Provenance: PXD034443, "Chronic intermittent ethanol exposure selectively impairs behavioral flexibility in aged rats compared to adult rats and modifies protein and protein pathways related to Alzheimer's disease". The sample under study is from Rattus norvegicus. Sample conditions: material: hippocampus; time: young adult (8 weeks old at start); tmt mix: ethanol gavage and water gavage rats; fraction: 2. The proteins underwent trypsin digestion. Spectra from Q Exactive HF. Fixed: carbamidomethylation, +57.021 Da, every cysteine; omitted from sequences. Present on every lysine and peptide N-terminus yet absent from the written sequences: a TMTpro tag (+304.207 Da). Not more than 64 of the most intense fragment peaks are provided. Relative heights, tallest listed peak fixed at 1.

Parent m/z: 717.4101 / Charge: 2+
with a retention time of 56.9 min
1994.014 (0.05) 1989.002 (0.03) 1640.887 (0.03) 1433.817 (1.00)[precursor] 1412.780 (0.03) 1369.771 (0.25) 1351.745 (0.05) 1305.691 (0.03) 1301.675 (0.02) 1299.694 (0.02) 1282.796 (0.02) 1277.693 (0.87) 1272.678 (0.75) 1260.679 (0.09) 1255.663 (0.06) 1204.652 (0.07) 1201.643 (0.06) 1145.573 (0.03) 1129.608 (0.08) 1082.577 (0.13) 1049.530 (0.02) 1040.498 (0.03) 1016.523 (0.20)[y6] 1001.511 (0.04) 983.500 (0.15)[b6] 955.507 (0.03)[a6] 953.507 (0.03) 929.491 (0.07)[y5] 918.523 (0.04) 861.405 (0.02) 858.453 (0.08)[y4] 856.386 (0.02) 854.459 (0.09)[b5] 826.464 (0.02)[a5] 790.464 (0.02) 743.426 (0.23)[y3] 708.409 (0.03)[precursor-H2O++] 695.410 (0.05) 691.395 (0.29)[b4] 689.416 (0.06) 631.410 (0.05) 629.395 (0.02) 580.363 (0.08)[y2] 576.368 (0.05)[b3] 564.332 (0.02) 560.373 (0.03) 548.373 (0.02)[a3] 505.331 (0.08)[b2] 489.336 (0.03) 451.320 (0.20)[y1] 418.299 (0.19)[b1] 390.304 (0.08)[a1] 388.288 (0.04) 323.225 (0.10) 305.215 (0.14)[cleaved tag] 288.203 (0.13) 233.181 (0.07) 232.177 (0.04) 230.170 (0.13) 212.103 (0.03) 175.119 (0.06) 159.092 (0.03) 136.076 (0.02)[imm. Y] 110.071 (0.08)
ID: LSADYEK - near certain
PTMs: only the fixed ones; Formula: C52[13C]14H106N10[15N]4O20; Monoisotopic mass: 1432.8059 Da; Share of listed intensity explained: 44%; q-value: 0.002; Taxon: Rattus norvegicus; Observed mass: 1432.806 Da; Stretches of unproven order: none
Probable second peptide in the scan: LAAETQPAPNASPM(ox)K, charge 3, m/z 717.40; its peaks: 489.336 = b2; 560.373 = b3; 689.416 = b4; 695.410 = y3; 790.464 = b5; 918.523 = b6